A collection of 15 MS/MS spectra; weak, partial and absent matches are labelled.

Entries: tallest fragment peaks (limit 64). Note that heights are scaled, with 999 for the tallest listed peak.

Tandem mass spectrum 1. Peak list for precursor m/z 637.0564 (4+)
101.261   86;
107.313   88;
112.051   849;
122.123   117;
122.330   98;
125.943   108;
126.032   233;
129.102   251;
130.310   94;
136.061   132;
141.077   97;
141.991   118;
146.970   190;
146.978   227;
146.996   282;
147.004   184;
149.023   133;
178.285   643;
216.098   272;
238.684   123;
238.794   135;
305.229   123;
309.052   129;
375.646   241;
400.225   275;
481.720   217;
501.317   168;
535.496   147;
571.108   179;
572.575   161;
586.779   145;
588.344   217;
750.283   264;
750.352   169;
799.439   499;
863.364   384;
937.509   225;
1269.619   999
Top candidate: KT(ph)SSEHIVLNSPGNSN(deam)PNSPTKR (0.50); else KT(ph)SSEHIVLNSPGN(deam)SNPNSPTKR (0.35)
Assigned peaks (best match):
375.646  b6^2
400.225  y7^2
481.720  b8^2
501.317  y4
586.779  y11^2
588.344  y5
750.283  b6
799.439  y7
863.364  b7
1269.619  y12

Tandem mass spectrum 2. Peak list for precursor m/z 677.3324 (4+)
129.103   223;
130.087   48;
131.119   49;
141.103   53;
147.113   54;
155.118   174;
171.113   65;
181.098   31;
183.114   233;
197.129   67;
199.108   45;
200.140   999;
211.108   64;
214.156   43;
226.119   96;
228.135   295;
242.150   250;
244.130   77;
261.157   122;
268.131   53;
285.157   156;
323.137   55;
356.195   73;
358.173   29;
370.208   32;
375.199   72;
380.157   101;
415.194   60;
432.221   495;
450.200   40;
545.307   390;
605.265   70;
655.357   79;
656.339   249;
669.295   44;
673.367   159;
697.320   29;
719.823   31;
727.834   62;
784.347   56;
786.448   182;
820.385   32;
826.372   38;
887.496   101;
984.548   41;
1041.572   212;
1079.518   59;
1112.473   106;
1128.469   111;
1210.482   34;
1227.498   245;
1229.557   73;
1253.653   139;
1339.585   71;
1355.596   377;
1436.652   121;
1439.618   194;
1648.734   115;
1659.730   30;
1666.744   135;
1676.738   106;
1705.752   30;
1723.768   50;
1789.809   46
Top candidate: NLGALQFTNDDKVPNGPTLQIGNNK plus a calcium ion in place of two protons (+37.947 Da), site not determined (0.90)
Assigned peaks:
129.103  y1-H2O
130.087  y1-NH3
147.113  y1
171.113  LG internal
181.098  PT-H2O internal
197.129  VP internal
199.108  PT internal
200.140  a2
211.108  b2-NH3
214.156  LQ-CO internal
228.135  b2
242.150  LQ internal
244.130  y2-NH3
261.157  y2
268.131  b3-NH3
285.157  b3
356.195  b4
358.173  y3-NH3
370.208  GALQ internal
375.199  y3
415.194  y4-NH3
432.221  y4
545.307  y5
656.339  y6-NH3
669.295  b12-H2O^2
673.367  y6
727.834  b13^2
786.448  y7
887.496  y8
984.548  y9
1041.572  y10
1112.473  b10
1210.482  b11-NH3
1227.498  b11
1355.596  b12
1436.652  b13-H2O
1648.734  b15-NH3
1705.752  b16-NH3

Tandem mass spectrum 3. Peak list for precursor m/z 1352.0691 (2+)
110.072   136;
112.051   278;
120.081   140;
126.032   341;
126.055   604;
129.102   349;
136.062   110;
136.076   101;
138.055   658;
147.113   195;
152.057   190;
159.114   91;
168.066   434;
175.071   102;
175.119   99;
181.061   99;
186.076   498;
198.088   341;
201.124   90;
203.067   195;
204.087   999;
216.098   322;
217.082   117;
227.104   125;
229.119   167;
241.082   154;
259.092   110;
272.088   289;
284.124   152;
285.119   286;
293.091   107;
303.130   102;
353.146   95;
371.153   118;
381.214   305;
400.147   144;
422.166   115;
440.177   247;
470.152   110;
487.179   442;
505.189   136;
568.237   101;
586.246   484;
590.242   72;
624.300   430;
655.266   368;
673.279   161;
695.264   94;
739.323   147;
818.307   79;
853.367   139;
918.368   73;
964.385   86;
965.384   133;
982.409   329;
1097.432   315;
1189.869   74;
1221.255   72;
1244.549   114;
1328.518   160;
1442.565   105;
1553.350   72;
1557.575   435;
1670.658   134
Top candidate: DSSQSVSVEIIDDTEDENDNESFK as its M+1 isotope (0.99)
Elemental formula: C109H168N28O52
Cleavages seen: 12 of 23
Assigned peaks:
120.081  Imm-F
129.102  y1-H2O
147.113  y1
175.071  a2
203.067  b2
272.088  b3-H2O
285.119  SSQ-H2O internal
303.130  SSQ internal
381.214  y3
400.147  b4-H2O
487.179  b5-H2O
505.189  b5
586.246  b6-H2O
624.300  y5
673.279  b7-H2O
739.323  y6
853.367  y7
964.385  y8-H2O
965.384  y8-NH3
982.409  y8
1097.432  y9
1442.565  y12
1557.575  y13
1670.658  y14

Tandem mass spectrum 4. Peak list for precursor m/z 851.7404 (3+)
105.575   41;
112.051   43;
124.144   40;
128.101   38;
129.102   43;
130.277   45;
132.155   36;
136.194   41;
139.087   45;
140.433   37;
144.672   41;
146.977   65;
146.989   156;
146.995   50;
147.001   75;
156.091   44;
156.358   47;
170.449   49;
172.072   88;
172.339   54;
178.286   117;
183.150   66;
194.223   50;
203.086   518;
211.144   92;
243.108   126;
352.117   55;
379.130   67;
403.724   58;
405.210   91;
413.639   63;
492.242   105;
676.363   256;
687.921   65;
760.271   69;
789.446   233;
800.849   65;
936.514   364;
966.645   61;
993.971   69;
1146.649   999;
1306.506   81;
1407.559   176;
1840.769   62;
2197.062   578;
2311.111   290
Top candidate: NGANPLAEDDTGETPLFIAISSGNK and a sodium ion in place of a proton (+21.982 Da), position not fixed by the fragments (0.40)
Assigned peaks:
129.102  y1-H2O
172.072  b2
183.150  PL-CO internal
211.144  PL internal
243.108  b3
405.210  y4
492.242  y5
676.363  y7
789.446  y8
936.514  y9
993.971  y19^2
1146.649  y11
1306.506  b13
1407.559  b14
2197.062  y21
2311.111  y22

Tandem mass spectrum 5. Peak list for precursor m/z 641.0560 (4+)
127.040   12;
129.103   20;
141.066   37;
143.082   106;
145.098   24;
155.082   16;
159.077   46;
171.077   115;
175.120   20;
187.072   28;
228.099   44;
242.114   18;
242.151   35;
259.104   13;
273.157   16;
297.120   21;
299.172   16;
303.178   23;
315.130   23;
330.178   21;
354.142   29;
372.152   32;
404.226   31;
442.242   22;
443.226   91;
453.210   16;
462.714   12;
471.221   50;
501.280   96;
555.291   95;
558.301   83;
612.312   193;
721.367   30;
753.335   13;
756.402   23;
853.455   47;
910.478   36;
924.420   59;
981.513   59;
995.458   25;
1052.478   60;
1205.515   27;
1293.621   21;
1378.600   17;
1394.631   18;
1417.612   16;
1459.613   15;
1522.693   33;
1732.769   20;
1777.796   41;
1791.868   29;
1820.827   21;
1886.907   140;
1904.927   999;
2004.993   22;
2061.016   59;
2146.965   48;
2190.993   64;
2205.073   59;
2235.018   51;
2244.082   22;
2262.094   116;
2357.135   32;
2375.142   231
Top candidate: GEP(ox)GGSGVP(ox)GERGPQGEAGP(ox)KGP(ox)P(ox)GPR (0.65)
Assigned peaks:
143.082  P(ox)G-CO internal
155.082  GP internal
159.077  a2
171.077  P(ox)G internal
175.120  y1
187.072  b2
228.099  P(ox)GG internal
242.114  AGP(ox) internal
242.151  P(ox)K internal
259.104  GGSG internal
297.120  QGE-H2O internal
299.172  GP(ox)K internal
315.130  QGE internal
372.152  P(ox)GGSG internal
442.242  y4
471.221  P(ox)GGSGV internal
555.291  y5
612.312  y6
853.455  y8
910.478  y9
981.513  y10
995.458  b22-NH3^2
1394.631  b15
1791.868  y18
1886.907  y19-H2O
1904.927  y19
2061.016  y21
2205.073  y23
2244.082  y24-H2O
2262.094  y24
2357.135  y25-H2O
2375.142  y25

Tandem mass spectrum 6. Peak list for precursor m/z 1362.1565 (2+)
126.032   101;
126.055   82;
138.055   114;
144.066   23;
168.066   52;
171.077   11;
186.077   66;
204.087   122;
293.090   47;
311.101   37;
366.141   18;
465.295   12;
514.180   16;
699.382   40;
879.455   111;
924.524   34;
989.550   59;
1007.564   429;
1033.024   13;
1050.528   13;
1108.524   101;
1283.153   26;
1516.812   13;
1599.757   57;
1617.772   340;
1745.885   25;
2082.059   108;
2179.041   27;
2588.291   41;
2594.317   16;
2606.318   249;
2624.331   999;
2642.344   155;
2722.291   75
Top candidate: SQVLDRPKT(ph)PPSIDNDSSSLSGVSR as its M+1 isotope (0.90)
Elemental formula: C109H185N34O45P
Cleavages seen: 5 of 24
Assigned peaks:
699.382  b6
879.455  y9
924.524  b8
1007.564  b9-H3PO4
1108.524  y11
1516.812  b14-H3PO4
1599.757  y16-H2O
1617.772  y16
1745.885  b16-H3PO4
2082.059  y20-H3PO4
2722.291  precursor

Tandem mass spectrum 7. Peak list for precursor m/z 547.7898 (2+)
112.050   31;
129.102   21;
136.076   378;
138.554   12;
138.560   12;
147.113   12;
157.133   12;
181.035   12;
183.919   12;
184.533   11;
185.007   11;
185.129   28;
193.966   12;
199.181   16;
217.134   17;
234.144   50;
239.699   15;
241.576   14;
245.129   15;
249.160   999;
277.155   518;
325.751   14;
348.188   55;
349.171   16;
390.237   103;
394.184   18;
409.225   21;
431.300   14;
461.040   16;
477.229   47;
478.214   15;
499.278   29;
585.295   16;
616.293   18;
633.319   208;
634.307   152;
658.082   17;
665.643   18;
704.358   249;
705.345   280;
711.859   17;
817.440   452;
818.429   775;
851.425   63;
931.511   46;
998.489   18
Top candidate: YLLELN(deam)NSK (0.70); else YLLELNN(deam)SK (0.25)
Assigned peaks (best match):
129.102  y1-H2O
136.076  Imm-Y
147.113  y1
234.144  y2
249.160  a2
277.155  b2
348.188  y3
390.237  b3
705.345  y6
818.429  y7
931.511  y8

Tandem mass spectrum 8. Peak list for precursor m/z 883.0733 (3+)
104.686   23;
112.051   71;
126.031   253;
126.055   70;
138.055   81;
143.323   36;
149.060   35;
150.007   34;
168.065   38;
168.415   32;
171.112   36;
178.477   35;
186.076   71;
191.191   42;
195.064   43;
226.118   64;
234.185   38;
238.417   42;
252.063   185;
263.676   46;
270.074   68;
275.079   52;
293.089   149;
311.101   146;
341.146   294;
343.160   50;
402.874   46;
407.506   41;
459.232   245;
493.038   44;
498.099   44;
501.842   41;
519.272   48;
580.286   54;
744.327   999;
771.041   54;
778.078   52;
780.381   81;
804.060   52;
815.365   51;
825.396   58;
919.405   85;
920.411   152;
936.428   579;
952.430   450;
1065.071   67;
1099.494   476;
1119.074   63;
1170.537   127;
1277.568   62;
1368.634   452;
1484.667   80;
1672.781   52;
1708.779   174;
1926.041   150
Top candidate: NHNTINNQPQDPTAFGDNFAAMAR as its M+3 isotope (0.90)
Elemental formula: C111H166N36O38S
Cleavages seen: 8 of 23
Assigned peaks:
341.146  PQD internal
519.272  y5
580.286  b5
780.381  y7
919.405  b8-NH3
920.411  b8-NH3 13C
936.428  b8
952.430  y9
1099.494  y10
1170.537  y11
1368.634  y13
1708.779  y16

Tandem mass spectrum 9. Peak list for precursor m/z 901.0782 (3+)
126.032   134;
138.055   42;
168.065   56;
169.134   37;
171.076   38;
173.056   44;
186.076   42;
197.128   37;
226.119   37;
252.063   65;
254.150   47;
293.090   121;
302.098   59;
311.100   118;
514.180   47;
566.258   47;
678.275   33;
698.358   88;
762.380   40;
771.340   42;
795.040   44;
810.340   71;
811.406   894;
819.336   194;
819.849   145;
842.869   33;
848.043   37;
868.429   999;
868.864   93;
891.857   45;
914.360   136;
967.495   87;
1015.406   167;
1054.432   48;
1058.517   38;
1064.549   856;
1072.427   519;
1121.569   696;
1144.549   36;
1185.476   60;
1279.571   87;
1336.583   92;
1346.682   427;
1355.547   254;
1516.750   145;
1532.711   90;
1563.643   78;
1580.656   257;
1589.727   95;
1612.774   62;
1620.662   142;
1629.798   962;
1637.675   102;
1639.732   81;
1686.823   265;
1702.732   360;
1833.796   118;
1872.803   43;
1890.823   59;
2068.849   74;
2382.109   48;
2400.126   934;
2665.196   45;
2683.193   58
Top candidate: DGEP(ox)GDRGNTGP(ox)P(ox)GPQGPVGP(ox)P(ox)GAQGPR (0.35)
Assigned peaks:
169.134  PV-CO internal
171.076  P(ox)G internal
173.056  b2
197.128  PV internal
226.119  PQ internal
254.150  GPV internal
302.098  b3
566.258  P(ox)P(ox)GPQG internal
678.275  b14^2
698.358  y7
810.340  b17-H2O^2
811.406  y8
819.336  b17^2
868.429  y9
914.360  b9
967.495  y10
1015.406  b10
1064.549  y11
1072.427  b11
1121.569  y12
1185.476  b12
1346.682  y14
1355.547  b14
1516.750  y16
1563.643  b16-NH3
1580.656  b16
1612.774  y17-NH3
1620.662  b17-NH3
1629.798  y17
1637.675  b17
1686.823  y18
1833.796  b19
1872.803  b20-H2O
1890.823  b20
2382.109  y25-H2O
2400.126  y25

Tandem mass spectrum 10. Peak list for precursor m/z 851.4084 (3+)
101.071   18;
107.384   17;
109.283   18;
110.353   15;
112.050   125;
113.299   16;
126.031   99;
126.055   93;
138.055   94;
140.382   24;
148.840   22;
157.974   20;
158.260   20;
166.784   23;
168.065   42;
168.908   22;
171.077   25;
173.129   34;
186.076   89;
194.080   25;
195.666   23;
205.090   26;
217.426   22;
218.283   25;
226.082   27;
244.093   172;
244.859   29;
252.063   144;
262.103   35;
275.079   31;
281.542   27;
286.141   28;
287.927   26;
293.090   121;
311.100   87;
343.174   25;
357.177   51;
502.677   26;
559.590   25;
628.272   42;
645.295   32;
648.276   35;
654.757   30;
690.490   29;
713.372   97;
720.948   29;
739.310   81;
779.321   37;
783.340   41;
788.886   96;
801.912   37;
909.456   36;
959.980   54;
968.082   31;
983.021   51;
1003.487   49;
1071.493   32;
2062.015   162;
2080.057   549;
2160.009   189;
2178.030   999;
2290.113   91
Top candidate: SSSIN(deam)GSTLQS(ph)SVVRPASPQNAQR (0.75); else SSSINGSTLQSSVVRPAS(ph)PQNAQR as its M+1 isotope (0.15)
Assigned peaks (best match):
101.071  Imm-Q
244.093  b3-H2O
262.103  b3
286.141  IN(deam)G internal
357.177  b4-H2O
713.372  y6
788.886  y14^2
909.456  y16^2
959.980  y17^2
983.021  y19-H3PO4^2
1003.487  y18^2
2080.057  y20-H3PO4
2160.009  y20-H2O
2178.030  y20

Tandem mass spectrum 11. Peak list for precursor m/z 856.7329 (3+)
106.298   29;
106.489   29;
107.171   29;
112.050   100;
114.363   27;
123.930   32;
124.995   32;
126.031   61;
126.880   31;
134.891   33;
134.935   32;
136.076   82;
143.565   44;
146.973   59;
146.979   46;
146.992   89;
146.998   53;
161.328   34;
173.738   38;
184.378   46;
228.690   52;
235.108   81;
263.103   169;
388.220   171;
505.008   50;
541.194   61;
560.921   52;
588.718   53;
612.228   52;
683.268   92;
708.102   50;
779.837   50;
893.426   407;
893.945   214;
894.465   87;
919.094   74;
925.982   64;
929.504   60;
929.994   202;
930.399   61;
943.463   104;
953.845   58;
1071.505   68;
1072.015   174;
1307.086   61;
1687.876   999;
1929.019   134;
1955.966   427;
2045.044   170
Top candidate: DFYDAAVPRPPQTVDSGPVS(ph)PSGK as its M+1 isotope (0.65); else DFYDAAVPRPPQTVDS(ph)GPVSPSGK as its M+1 isotope (0.20); else DFYDAAVPRPPQT(ph)VDSGPVSPSGK as its M+1 isotope (0.05)
Assigned peaks (best match):
136.076  Imm-Y
235.108  a2
263.103  b2
388.220  y4
541.194  b4
612.228  b5
683.268  b6
893.426  y17^2
929.504  y19-H3PO4^2
1071.505  y21^2
1072.015  y21^2 13C
1687.876  y17-H3PO4
1929.019  y20-H3PO4
1955.966  y19

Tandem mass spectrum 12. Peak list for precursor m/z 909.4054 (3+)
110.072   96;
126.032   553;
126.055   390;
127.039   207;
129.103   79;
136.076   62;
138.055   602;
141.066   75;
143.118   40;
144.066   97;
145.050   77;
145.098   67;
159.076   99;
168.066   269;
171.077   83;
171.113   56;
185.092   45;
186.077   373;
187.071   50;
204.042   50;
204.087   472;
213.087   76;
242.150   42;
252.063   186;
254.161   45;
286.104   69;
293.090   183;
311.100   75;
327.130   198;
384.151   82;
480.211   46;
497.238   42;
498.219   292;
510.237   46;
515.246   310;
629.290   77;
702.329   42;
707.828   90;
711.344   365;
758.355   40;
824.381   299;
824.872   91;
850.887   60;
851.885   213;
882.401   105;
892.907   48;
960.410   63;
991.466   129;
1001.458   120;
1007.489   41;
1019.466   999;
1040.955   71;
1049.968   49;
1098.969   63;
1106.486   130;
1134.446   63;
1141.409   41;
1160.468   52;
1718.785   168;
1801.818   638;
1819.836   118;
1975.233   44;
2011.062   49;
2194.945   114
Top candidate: RPNVEN(deam)GNHPTSQTNATYDNPDNGL (0.80); else RPN(deam)VENGNHPTSQTNATYDNPDNGL (0.10)
Assigned peaks (best match):
110.072  Imm-H
136.076  Imm-Y
171.113  y2-H2O
185.092  PD-CO internal
213.087  PD internal
254.161  b2
327.130  DNP internal
384.151  PDNG internal
497.238  y5-H2O
498.219  y5-NH3
510.237  b9^2
515.246  y5
629.290  y6
707.828  b13-H2O^2
711.344  b6
758.355  b14-H2O^2
824.381  b15^2
850.887  b16-H2O^2
882.401  b8
991.466  a9
1001.458  b9-H2O
1019.466  b9
1040.955  b19-NH3^2
1106.486  b20^2
1718.785  b16
1801.818  b17-H2O
1819.836  b17
2194.945  b20-NH3

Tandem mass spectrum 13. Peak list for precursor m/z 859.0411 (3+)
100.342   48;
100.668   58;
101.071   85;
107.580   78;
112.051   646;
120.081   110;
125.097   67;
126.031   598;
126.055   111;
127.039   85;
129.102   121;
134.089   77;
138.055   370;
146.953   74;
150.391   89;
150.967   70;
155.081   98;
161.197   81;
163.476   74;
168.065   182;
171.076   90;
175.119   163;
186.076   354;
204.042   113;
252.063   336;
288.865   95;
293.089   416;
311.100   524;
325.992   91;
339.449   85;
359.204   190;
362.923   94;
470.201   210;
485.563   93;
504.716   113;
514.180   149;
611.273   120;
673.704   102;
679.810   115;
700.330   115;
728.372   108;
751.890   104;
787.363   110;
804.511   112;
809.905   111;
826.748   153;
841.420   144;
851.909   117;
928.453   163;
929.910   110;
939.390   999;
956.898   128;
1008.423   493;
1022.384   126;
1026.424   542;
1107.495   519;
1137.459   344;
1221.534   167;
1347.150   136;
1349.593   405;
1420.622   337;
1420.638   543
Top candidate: TVFHFNDM(ox)VNQAQSPTNTS(ph)PSR as its M+1 isotope (0.65); else TVFHFNDM(ox)VNQAQSPTNT(ph)SPSR as its M+1 isotope (0.15); else TVFHFNDM(ox)VNQAQSPT(ph)NTSPSR as its M+1 isotope (0.05)
Assigned peaks (best match):
101.071  Imm-Q
120.081  Imm-F
175.119  y1
359.204  y3
470.201  y8^2
504.716  b8^2
611.273  b10^2
841.420  y8-H3PO4
928.453  y9-H3PO4
939.390  y8
1008.423  b8
1026.424  y9
1107.495  b9
1137.459  y10-NH3
1221.534  b10
1349.593  b11
1420.638  b12

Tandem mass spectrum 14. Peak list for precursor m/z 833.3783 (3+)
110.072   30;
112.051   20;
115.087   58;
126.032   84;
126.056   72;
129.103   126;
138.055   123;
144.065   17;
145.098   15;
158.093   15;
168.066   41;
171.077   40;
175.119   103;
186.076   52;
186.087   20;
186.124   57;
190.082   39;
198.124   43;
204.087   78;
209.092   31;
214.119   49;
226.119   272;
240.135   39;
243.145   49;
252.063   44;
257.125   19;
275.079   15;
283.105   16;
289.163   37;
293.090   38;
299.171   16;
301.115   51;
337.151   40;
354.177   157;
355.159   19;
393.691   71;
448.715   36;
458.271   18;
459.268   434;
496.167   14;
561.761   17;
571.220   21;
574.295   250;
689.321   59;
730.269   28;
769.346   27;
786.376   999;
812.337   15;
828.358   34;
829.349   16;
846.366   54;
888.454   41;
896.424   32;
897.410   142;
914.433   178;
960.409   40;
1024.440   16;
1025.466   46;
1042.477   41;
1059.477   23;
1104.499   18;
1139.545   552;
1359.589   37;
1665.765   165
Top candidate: EKEDMNVNVN(deam)GQPQQPDDGINR (0.90); else EKEDMNVNVNGQ(deam)PQQPDDGINR (0.05)
Elemental formula: C100H160N32O41S
Cleavages seen: 11 of 21
Assigned peaks (best match):
158.093  y1-NH3
175.119  y1
186.087  GQ internal
186.124  NV-CO internal
198.124  QP-CO internal
214.119  NV internal
226.119  QP internal
240.135  b2-H2O
257.125  QQ internal
289.163  y2
301.115  N(deam)GQ internal
354.177  QPQ internal
393.691  y7^2
448.715  y8-H2O^2
459.268  y4
561.761  y10-NH3^2
574.295  y5
689.321  y6
730.269  b6-NH3
769.346  y7-NH3
786.376  y7
828.358  b7-H2O
846.366  b7
896.424  y8-H2O
897.410  y8-NH3
914.433  y8
960.409  b8
1025.466  y9-NH3
1059.477  b9
1139.545  y10
1359.589  b12

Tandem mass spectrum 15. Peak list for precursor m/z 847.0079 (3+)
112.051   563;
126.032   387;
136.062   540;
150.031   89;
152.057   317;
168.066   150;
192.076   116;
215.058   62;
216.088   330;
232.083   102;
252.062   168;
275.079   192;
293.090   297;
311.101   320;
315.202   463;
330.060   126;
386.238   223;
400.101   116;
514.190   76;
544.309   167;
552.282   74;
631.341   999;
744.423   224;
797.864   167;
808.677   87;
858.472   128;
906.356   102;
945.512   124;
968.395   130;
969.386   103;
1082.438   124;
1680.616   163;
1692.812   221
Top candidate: SVIHDN(deam)GDENDS(ph)DDSNISGTAPAK (0.90)
Elemental formula: C97H152N29O49P
Cleavages seen: 10 of 23
Assigned peaks:
315.202  y3
386.238  y4
544.309  y6
552.282  b5
631.341  y7
744.423  y8
858.472  y9
945.512  y10
968.395  b9
1082.438  b10

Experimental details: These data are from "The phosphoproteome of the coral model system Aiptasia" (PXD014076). The sample derives from Exaiptasia diaphana. The protease used was trypsin. Processing: isotope clusters collapsed and converted to charge 1; other peaks left as measured.